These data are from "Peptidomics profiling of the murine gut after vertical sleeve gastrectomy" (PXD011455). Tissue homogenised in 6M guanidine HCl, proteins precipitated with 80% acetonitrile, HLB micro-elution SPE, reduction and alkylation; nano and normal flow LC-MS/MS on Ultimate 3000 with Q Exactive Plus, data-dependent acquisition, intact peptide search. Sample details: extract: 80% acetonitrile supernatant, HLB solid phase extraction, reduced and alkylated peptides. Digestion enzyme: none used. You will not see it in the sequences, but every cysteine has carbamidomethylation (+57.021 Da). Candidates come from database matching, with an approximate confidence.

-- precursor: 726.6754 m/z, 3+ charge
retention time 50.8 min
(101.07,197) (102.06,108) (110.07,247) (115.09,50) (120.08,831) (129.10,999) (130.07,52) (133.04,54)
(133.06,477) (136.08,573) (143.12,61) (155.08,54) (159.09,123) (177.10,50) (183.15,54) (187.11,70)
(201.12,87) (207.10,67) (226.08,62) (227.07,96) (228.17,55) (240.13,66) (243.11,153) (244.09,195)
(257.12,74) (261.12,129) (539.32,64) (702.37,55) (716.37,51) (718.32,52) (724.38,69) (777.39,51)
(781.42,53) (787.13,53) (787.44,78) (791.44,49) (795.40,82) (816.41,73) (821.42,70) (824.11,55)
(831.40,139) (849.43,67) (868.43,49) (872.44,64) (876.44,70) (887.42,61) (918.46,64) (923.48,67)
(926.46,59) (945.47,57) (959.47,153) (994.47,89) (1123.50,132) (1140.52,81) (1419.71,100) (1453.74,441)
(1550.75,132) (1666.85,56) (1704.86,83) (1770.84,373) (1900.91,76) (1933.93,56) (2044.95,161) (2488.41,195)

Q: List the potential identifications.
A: VKTNCDLYEKLGEYGFQN (98%)

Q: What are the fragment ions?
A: 102.06 = imm E, 120.08 = imm F, 133.04 = imm C(cam), 133.06 = y1, 136.08 = imm Y, 228.17 = b2, 243.11 = y2-18, 244.09 = y2-17, 261.12 = y2, 718.32 = b6, 831.40 = b7, 959.47 = b16^2, 994.47 = b8, 1123.50 = b9, 1550.75 = b13, 1770.84 = b15

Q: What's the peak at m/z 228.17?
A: The ion b2 gives the peak at m/z 228.17; it corresponds to the first 2 residues (VK), charge 1+.